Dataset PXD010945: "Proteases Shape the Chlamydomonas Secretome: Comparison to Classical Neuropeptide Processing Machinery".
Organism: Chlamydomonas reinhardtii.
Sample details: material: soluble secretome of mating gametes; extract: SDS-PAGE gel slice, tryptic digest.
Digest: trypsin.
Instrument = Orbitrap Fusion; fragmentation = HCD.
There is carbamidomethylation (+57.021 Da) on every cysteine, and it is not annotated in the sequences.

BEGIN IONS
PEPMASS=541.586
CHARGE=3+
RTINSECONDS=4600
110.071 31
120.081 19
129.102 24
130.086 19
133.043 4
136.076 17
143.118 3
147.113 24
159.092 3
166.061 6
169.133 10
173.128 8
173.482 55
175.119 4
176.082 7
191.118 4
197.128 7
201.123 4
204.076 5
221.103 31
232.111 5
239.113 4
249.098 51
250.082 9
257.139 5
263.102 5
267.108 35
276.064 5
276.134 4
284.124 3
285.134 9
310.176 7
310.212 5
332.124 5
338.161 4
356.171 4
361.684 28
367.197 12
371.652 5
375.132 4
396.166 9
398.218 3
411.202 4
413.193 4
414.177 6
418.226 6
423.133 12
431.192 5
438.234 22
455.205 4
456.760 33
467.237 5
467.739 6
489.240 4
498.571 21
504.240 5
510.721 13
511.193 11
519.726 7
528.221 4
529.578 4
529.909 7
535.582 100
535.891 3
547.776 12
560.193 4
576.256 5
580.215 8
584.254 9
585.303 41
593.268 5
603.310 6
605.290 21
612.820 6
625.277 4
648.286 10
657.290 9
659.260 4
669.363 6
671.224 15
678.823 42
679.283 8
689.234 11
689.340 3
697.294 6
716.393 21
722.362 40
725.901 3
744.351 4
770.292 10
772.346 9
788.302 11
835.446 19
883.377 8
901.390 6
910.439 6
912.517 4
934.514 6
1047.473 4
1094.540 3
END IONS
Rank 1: EHFDCVIHFAGYK
Match probability: 0.99
Elemental formula: C75H103N19O20S; Monoisotopic mass: 1621.7347 Da; Explained intensity: 68%; Protein match: UDP-glucose 4-epimerase (CHLRE_04g214502v5, A8J9S9); Species: Chlamydomonas reinhardtii; Measured neutral mass: 1621.736 Da
Ions assigned:
mz,ion
110.07,Imm-H
120.08,Imm-F
129.10,y1-H2O
130.09,y1-NH3
133.04,Imm-C(cam)
136.08,Imm-Y
147.11,y1
239.11,a2
249.10,b2-H2O
257.14,int(HF-CO)
263.10,int(FD)
267.11,b2
276.06,int(DC)
276.13,int(FAG)
285.13,int(HF)
310.18,y2
356.17,int(HFA)
361.68,y6²⁺
367.20,y3
375.13,int(DCV)
396.17,b3-H2O
398.22,int(IHF)
413.19,int(HFAG)
414.18,b3
418.23,y7²⁺
423.13,int(FDC)
438.23,y4
498.57,y12³⁺
510.72,b8-H2O²⁺
511.19,b4-H2O
519.73,b8²⁺
535.58,p-H2O³⁺
547.78,y9²⁺
560.19,int(HFDC)
584.25,b9-H2O²⁺
585.30,y5
605.29,y10²⁺
648.29,b11-H2O²⁺
657.29,b11²⁺
671.22,b5-H2O
678.82,y11²⁺
689.23,b5
722.36,y6
770.29,b6-H2O
788.30,b6
835.45,y7
883.38,b7-H2O
901.39,b7
934.51,y8
1094.54,y9